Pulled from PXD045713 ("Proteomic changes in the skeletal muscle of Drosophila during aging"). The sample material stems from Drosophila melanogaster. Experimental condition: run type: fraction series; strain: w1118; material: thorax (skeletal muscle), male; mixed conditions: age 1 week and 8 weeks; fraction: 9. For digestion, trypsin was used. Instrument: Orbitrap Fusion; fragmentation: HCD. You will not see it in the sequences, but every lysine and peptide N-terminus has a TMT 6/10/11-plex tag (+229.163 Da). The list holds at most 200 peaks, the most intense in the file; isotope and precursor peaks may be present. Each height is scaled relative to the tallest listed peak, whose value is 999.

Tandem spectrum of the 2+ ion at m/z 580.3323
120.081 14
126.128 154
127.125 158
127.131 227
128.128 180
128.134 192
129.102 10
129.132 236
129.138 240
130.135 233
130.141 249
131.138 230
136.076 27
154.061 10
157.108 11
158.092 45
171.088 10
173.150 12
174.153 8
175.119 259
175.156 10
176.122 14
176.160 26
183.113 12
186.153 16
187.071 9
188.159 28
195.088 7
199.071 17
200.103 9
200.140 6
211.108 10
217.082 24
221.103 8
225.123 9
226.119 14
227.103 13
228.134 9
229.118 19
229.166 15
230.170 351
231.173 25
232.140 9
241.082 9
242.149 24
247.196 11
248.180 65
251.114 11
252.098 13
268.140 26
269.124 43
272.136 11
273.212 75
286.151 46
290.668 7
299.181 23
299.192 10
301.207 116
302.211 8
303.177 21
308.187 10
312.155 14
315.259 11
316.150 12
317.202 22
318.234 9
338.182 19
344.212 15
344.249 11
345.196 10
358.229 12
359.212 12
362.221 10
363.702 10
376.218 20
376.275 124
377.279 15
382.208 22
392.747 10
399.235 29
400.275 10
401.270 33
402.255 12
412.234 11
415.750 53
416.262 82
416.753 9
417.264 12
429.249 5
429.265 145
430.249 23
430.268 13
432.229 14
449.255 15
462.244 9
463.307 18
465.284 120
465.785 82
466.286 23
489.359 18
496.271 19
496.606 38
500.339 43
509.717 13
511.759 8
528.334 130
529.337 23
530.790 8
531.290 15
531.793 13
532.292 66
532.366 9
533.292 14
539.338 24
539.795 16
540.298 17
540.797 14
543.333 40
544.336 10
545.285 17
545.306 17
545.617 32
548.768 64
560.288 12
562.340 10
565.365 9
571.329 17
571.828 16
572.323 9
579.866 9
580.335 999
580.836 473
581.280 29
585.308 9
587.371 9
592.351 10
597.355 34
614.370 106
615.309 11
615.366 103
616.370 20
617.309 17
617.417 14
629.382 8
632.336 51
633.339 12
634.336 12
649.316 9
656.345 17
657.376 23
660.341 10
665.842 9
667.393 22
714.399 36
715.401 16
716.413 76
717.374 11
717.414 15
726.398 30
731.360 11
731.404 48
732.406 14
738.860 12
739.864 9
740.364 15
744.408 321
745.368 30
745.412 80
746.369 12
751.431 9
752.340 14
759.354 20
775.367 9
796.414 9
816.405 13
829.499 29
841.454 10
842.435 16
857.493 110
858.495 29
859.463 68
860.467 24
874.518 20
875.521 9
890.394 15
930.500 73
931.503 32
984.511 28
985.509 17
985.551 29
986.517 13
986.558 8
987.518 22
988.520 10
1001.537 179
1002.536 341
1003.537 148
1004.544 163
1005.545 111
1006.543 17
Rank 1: AQVSELQR
Probability correct: 0.90
Competing matches: none in contention
Mods: only the fixed ones | Molecular formula: C46[13C]4H87N14[15N]O16 | Calculated mass: 1158.6560 Da | Precursor error: -5.1 ppm | Intensity explained: 62% | Backbone bonds with an ion: 7 of 7 | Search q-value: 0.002 | From protein: Protein spindle-F (spn-F, Q9V9Y9) | Location: 88-95 | Organism: Drosophila melanogaster | Order not shown by the fragments: none
Fragment annotation:
- y1, 175.119
- y2, 303.177
- y3, 416.262
- y4, 545.306
- y5, 632.336
- y6, 731.404
- y7, 859.463
- b1, 301.207
- b2, 429.265
- b3, 528.334
- b5, 744.408
- b6, 857.493
- b7, 985.551
- y1-H2O, 157.108
- y1-NH3, 158.092
- y2-NH3, 286.151
- y3-NH3, 399.235
- y5-NH3, 615.309
- y7-H2O, 841.454
- y7-NH3, 842.435
- b4-H2O, 597.355
- b5-H2O, 726.398
- a1, 273.212
- a2, 401.270
- a3, 500.339
- a5, 716.413
- a6, 829.499
- precursor-H2O^2, 571.329
- precursor^2, 580.335
- internal VSE, 316.150
- whole tag, 230.170
- reporter ion, 126.128
- reporter ion, 127.125
- reporter ion, 127.131
- reporter ion, 128.128
- reporter ion, 128.134
- reporter ion, 129.132
- reporter ion, 129.138
- reporter ion, 130.135
- reporter ion, 130.141
- reporter ion, 131.138
- y1 iso1, 176.122
- whole tag iso1, 231.173
- b1 iso1, 302.211
- y3 iso1, 417.264
- b2 iso1, 430.268
- b3 iso1, 529.337
- precursor-H2O^2 iso1, 571.828
- precursor^2 iso1, 580.836
- y5 iso1, 633.339
- a5 iso1, 717.414
- y6 iso1, 732.406
- b5 iso1, 745.412
- b6 iso1, 858.495
- y7 iso1, 860.467
- b7 iso1, 986.558